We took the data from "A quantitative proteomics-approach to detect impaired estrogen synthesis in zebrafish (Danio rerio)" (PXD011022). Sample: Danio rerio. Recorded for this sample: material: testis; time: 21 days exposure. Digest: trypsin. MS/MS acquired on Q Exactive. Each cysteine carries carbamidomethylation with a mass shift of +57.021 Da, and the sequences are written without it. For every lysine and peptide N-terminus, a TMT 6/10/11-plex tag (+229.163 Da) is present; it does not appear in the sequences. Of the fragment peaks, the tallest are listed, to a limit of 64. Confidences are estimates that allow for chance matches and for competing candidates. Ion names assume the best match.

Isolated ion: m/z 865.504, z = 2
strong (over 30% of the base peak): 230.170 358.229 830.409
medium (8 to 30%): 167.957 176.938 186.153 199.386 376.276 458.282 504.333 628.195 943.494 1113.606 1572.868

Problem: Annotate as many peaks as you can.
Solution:
ion	m/z
intact tag	230.170
b1	358.229
y1	376.276
y2	504.333
b5	830.409
b6	943.494
b8	1113.606

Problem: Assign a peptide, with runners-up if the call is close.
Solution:
1. QLEDDLVALQK, high

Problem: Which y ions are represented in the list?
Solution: y1 and y2.

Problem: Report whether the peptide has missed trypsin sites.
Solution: None.